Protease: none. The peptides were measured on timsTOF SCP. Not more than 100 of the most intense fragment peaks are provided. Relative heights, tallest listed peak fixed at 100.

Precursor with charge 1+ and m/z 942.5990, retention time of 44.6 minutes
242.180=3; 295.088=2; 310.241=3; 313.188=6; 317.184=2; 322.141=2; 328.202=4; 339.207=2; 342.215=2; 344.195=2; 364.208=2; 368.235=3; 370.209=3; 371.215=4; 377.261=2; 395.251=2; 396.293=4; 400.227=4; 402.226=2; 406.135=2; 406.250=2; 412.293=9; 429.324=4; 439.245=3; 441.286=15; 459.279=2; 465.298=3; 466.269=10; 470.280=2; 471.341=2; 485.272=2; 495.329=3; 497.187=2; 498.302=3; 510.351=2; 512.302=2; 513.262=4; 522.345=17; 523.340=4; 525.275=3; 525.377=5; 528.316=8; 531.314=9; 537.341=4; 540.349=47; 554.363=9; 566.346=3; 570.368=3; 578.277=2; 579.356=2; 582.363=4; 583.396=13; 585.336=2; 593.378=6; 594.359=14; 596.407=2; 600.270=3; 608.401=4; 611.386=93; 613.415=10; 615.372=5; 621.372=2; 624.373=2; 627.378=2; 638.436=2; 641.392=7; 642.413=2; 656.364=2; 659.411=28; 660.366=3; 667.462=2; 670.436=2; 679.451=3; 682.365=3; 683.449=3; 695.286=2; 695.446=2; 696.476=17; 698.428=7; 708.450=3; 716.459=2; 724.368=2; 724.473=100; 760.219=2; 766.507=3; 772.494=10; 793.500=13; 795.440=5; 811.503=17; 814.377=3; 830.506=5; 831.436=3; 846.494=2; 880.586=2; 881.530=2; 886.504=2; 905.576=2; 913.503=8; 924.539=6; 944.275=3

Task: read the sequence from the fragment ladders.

Precursor: m/z 942.5990; charge: 1+; neutral mass: 941.592 Da.

The y-ion series, read from the C-terminus, with a start of 19.018 (water plus a proton):
y(n) 531.314: +512.296 = residues left unassigned
y(n) 659.411: +128.097 = K
y(n) 772.494: +113.083 = L/I
The last y ion falls 170.11 short of MH+, which corresponds to maybe A + V, or G + L/I; order not shown

Stepping through the b ions from the N-terminus, beginning from a proton (1.007):
b(n) 412.293: +411.286 = residues left unassigned
b(n) 540.349: +128.056 = Q
b(n) 611.386: +71.037 = A
b(n) 724.473: +113.087 = L/I
b(n) 811.503: +87.030 = S
Whole peptide (MH+, less water) minus the last b ion: 113.09 = L/I

Result: {170.11}LKQALSL, incomplete where a mass is shown. Leu and Ile weigh the same, so both are written L.

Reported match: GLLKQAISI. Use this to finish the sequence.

The gap of 170.11 is GL, calculated 170.106.
Calculated mass 941.591 Da; observed 941.592 Da.

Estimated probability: 99%
Labelled peaks: internal QAI at 313.188; internal KQA at 328.202; b4 at 412.293; internal LKQA at 441.286; b5-H2O at 522.345; b5-H2O iso1 at 523.340; y5 at 531.314; b5 at 540.349; a6 at 583.396; b6-H2O at 593.378; b6-NH3 at 594.359; b6 at 611.386; y6-H2O at 641.392; y6 at 659.411; a7 at 696.476; b7 at 724.473; y7 at 772.494; b8-H2O at 793.500; b8 at 811.503